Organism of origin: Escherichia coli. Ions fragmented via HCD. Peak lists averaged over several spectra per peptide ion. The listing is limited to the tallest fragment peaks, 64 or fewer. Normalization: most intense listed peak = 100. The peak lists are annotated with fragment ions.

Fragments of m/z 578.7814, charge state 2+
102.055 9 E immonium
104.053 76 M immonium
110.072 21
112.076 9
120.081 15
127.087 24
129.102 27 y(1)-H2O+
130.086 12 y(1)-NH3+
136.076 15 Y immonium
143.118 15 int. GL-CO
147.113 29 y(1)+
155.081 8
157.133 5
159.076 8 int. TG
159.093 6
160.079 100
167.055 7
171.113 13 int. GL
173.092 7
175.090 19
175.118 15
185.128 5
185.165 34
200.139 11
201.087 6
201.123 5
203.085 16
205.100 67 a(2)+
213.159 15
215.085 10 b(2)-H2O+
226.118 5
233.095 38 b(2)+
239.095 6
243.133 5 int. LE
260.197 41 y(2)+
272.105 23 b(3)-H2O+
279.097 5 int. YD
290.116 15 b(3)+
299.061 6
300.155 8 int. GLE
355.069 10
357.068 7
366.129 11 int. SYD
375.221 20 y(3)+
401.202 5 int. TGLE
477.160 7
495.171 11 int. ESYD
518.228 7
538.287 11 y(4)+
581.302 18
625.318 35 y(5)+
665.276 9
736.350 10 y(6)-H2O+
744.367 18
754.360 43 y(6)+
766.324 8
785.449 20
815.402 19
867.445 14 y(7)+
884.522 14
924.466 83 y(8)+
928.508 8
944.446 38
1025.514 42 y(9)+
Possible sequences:
1) MTGLESYDIK (99%)
Mods: none
Monoisotopic mass: 1155.5482 Da
Share of listed intensity explained: 57%